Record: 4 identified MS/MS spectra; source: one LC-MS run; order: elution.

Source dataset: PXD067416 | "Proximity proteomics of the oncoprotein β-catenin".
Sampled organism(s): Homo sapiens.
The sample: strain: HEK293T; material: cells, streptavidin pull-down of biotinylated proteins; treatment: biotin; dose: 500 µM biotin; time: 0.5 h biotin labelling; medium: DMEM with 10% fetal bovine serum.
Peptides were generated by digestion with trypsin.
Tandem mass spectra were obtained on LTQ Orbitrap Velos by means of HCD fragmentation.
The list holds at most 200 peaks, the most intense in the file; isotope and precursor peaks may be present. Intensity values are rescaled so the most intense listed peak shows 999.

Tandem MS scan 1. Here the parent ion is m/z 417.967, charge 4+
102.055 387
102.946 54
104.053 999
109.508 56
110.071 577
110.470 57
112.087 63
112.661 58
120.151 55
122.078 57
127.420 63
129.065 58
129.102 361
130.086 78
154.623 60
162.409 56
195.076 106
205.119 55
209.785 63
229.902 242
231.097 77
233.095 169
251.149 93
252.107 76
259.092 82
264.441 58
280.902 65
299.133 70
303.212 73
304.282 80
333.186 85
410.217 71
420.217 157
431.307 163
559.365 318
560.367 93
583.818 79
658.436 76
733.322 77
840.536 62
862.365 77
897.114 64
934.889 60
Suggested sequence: MEELHNQEVQKRK
ID confidence: 0.90
Share of listed intensity explained: 66%; Bond coverage: 5 of 12; Precursor neutral mass: 1667.839 Da; Stretches of unproven order: M1-L4, H5-E8, R12-K13
Fragment ions: 303.212 [y2], 431.307 [y3], 559.365 [y4], 658.436 [y5], 583.818 [y9^2], 129.102 [y1-H2O], 130.086 [y1-NH3], 233.095 [a2], 231.097 [int EE-CO], 251.149 [int LH], 252.107 [int HN], 259.092 [int EE], 102.055 [imm E], 104.053 [imm M], 110.071 [imm H], 112.087 [imm R-NH3], 560.367 [y4+i]

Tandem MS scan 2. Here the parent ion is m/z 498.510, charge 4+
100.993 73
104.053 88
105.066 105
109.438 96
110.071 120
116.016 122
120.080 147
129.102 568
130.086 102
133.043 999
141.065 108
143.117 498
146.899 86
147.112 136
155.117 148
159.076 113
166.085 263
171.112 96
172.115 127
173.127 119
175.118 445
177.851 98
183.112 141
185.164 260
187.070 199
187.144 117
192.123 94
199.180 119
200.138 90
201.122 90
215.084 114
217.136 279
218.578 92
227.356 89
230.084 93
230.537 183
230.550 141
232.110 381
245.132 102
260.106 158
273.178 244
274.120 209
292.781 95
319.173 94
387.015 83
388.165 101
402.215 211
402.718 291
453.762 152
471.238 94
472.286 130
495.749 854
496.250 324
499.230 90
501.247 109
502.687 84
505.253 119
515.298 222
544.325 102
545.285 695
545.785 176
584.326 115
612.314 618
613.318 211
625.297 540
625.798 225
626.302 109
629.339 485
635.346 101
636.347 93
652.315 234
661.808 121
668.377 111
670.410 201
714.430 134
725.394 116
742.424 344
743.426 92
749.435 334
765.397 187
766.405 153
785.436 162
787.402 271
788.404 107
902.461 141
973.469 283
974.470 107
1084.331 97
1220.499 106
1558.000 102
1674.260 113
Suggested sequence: KLC[Carbamidomethyl]LNIC[Carbamidomethyl]VGESGDRLTR
ID confidence: 0.99
Share of listed intensity explained: 47%; Bond coverage: 9 of 16; Precursor neutral mass: 1990.011 Da; Stretches of unproven order: K1-C3, G9-E10, S11-D13, R14-T16
Fragment ions: 175.118 [y1], 273.178 [y4^2], 402.718 [y7^2], 495.749 [y9^2], 545.285 [y10^2], 625.297 [y11^2], 402.215 [b3], 515.298 [b4], 629.339 [b5], 742.424 [b6], 902.461 [b7], 787.402 [y7-NH3], 973.469 [y9-NH3], 612.314 [b5-NH3], 725.394 [b6-NH3], 714.430 [a6], 388.165 [int C[Carbamidomethyl]LN], 501.247 [int LC[Carbamidomethyl]LN], 133.043 [imm C(cam)], 496.250 [y9^2+i], 545.785 [y10^2+i], 613.318 [b5-NH3+i], 625.798 [y11^2+i], 626.302 [y11^2+2i], 743.426 [b6+i], 788.404 [y7-NH3+i], 974.470 [y9-NH3+i]

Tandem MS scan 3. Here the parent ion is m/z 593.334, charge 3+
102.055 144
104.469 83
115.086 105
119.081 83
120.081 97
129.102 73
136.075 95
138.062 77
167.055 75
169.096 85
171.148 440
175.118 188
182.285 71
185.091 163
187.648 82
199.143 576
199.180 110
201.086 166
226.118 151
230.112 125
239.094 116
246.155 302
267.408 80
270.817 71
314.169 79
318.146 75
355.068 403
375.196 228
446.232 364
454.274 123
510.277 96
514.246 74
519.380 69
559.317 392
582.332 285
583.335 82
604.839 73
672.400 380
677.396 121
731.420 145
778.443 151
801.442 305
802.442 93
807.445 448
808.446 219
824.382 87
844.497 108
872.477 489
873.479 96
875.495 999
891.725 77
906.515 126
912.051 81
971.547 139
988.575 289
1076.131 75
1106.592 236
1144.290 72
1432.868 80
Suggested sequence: [Acetyl]-AALRQPQVAELLAEAR
ID confidence: 0.99
Share of listed intensity explained: 49%; Bond coverage: 12 of 15; Precursor neutral mass: 1776.980 Da; Stretches of unproven order: A1-A2, L3-R4, P6-Q7
Fragment ions: 175.118 [y1], 246.155 [y2], 375.196 [y3], 446.232 [y4], 559.317 [y5], 672.400 [y6], 801.442 [y7], 872.477 [y8], 971.547 [y9], 185.091 [b2], 454.274 [b4], 582.332 [b5], 807.445 [b7], 906.515 [b8], 1106.592 [b10], 201.086 [int AE], 226.118 [int QP], 314.169 [int AEL], 510.277 [int RQPQ], 102.055 [imm E], 583.335 [b5+i], 802.442 [y7+i], 808.446 [b7+i], 873.479 [y8+i]

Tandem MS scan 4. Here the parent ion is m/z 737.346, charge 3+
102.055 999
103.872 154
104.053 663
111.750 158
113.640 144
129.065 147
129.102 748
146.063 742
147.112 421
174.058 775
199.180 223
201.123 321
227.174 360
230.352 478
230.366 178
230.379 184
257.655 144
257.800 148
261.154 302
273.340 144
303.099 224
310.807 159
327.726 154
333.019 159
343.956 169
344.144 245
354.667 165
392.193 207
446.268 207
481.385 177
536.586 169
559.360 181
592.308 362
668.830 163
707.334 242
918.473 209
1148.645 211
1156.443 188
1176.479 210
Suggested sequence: [Acetyl]-MESEDLSGRELTIDSIMNK
ID confidence: 0.90
Share of listed intensity explained: 52%; Bond coverage: 8 of 18; Precursor neutral mass: 2209.016 Da; Stretches of unproven order: S3-E10, L11-I13, S15-I16
Fragment ions: 147.112 [y1], 261.154 [y2], 392.193 [y3], 592.308 [y5], 707.334 [y6], 174.058 [b1], 303.099 [b2], 1176.479 [b10], 129.102 [y1-H2O], 146.063 [a1], 102.055 [imm E], 104.053 [imm M]